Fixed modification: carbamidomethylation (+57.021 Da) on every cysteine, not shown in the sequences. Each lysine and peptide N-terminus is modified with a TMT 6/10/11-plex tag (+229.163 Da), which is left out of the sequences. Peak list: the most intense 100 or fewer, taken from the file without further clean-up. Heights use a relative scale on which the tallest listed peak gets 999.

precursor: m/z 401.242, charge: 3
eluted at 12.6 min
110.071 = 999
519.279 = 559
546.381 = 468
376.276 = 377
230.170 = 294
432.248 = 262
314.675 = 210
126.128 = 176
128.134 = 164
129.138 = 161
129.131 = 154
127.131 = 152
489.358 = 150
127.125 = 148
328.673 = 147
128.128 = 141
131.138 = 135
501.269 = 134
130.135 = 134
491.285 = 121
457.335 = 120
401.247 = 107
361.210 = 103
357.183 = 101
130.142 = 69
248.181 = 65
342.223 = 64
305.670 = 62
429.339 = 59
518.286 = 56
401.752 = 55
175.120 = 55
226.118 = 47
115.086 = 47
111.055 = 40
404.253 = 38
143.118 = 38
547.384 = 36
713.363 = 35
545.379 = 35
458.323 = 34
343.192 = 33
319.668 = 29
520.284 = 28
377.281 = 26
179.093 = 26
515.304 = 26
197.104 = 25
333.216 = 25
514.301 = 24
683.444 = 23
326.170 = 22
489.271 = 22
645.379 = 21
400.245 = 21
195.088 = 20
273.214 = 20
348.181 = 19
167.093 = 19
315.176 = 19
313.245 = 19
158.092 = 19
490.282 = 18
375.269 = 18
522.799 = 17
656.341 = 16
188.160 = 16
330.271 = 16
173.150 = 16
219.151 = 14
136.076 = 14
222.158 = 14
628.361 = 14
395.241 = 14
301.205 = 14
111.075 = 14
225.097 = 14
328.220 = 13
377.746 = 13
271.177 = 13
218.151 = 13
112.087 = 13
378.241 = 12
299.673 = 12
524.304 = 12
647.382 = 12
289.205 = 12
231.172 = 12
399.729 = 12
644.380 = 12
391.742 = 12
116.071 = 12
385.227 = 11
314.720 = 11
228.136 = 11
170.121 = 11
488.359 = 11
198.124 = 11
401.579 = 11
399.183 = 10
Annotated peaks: 110.071 imm(H), 111.075 imm(H) M+1, 126.128 reporter, 127.125 reporter, 127.131 reporter, 128.128 reporter, 128.134 reporter, 129.131 reporter, 129.138 reporter, 130.135 reporter, 130.142 reporter, 131.138 reporter, 167.093 internal HG-CO, 195.088 internal HG, 197.104 internal SH-CO, 225.097 internal SH, 230.170 cleaved tag, 231.172 cleaved tag M+1, 319.668 b4-H2O 2+, 328.673 b4 2+, 333.216 a1, 342.223 y4 2+, 348.181 b5-H2O 2+, 357.183 b5 2+, 361.210 b1, 376.276 y1, 377.281 y1 M+1, 395.241 parent-H2O 3+, 404.253 a2, 432.248 b2, 489.358 y2, 491.285 a3, 501.269 b3-H2O, 519.279 b3, 520.284 b3 M+1, 546.381 y3, 547.384 y3 M+1, 656.341 b4, 683.444 y4, 713.363 b5
Top hit: MASHGIK (99%)
PTMs: only the fixed ones
Formula: C47[13C]8H94N12[15N]2O13S
Theoretical neutral mass: 1200.7055 Da
Matched intensity: 76%
Bonds covered: 6 of 6
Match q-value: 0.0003
Source protein: Carboxypeptidase Q (CPQ, Q9Y646)
Organism: Homo sapiens
Precursor neutral mass: 1200.704 Da

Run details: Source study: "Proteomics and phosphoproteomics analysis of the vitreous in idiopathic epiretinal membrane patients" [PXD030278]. The sample analysed here came from Homo sapiens. Conditions of this sample: material: vitreous humor. The digestion used trypsin. For these measurements the instrument was Orbitrap Exploris 480 and fragmentation was done by HCD.